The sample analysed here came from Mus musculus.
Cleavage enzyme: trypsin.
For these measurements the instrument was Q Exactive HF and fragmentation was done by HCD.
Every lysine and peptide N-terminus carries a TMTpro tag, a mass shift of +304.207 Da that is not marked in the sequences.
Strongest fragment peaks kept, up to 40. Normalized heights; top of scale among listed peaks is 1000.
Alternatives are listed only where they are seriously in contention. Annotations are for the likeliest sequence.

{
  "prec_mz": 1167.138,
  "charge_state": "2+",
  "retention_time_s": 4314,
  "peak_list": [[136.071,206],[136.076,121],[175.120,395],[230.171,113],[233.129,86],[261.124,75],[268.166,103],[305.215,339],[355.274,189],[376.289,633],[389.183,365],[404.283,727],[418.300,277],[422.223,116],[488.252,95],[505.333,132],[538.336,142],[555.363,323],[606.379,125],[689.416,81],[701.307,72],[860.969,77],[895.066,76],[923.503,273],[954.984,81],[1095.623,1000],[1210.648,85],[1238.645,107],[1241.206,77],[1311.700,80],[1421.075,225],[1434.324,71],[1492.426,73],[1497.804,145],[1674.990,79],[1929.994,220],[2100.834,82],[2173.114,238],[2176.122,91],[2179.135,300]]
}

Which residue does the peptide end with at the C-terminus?
R = arginine.

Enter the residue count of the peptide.
Number of residues: 18.

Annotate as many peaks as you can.
y1 +R at 175.12, y5 at 555.36, y9 at 1095.62, y10 +D at 1210.65, y11 +T at 1311.70, y13 +SV at 1497.80, y17 at 1929.99, b1 +V at 404.28, b2 +T at 505.33, b3 +T at 606.38, b6 +TES at 923.50, b9 +VTD at 1238.65, y5-NH3 at 538.34, b4-H2O at 689.42, a1 at 376.29, internal PIG at 268.17, immonium Y at 136.08, cleaved tag at 305.22

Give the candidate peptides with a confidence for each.
VTTTESVTDYYTLPIGIR
Probability: 0.99

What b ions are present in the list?
b1, b2, b3, b6 and b9.

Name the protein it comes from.
Beta-glucuronidase (Gusb, P12265), residues 306 to 323.

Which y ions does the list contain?
y1, y5, y9, y10, y11, y13 and y17.